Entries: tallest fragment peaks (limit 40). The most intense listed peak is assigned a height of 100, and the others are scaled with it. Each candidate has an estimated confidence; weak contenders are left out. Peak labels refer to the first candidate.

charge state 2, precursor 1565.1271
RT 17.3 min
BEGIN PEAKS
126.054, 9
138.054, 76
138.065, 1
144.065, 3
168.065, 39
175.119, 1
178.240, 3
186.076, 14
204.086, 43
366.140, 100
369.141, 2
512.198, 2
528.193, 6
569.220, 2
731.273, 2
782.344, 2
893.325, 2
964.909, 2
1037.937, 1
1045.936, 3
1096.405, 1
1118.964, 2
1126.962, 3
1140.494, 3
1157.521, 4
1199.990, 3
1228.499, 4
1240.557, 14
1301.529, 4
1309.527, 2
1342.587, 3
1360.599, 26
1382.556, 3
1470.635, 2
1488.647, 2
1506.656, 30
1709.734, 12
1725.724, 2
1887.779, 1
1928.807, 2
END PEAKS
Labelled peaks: none
Hits: none found
Neutral mass: 3128.240 Da

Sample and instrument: Material from Homo sapiens was analysed. Sample details: material: blood plasma, purified IgG; clinical group: prostate carcinoma; extract: HILIC N-glycopeptide enrichment. Digest: trypsin. Run on Orbitrap Fusion Lumos, fragmented with HCD.